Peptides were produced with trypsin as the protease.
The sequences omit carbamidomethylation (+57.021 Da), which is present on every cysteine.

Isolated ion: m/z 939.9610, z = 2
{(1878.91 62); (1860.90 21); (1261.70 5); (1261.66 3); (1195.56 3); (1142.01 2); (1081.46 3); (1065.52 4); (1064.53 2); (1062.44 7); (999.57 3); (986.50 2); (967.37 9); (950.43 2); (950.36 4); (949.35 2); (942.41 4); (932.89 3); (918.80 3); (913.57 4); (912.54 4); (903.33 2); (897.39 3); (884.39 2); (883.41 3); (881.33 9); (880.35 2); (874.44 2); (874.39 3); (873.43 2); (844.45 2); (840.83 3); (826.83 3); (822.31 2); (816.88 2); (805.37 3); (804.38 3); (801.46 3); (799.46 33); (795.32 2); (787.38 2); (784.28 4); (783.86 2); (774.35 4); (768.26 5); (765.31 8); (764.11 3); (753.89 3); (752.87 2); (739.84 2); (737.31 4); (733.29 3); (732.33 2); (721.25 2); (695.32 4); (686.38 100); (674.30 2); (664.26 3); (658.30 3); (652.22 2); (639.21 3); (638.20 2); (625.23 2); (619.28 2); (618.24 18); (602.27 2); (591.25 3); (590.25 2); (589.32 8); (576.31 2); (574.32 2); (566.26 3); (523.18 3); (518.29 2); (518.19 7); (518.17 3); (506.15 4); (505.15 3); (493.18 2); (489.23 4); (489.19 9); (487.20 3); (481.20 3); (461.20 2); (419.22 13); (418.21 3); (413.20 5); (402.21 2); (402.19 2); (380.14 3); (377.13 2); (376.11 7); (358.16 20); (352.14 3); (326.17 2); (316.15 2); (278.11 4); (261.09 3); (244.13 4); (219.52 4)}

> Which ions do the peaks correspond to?
y4 = 419.22, y5 +V = 518.29, y6 +A = 589.32, y7 +P = 686.38, y8 +L = 799.46, y9 +I = 912.54, y10 +S = 999.57, y12 +FD = 1261.70, y16++ = 883.41, b3 +IED = 358.16, b4 +M = 489.19, b5 +E = 618.24, b6 +F = 765.31, b7 +D = 880.35, b8 +S = 967.37, y4-NH3 = 402.19, y14-NH3++ = 752.87, b8-H2O = 949.35, b9-H2O = 1062.44, a4 = 461.20, a5 = 590.25, a6 = 737.31, p = 1878.91, int ME = 261.09, int DSI = 316.15, int EDM = 376.11, int EDME = 505.15, int DMEF = 523.18

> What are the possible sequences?
#1 IEDMEFDSILPAVQSGK (firm, 99%)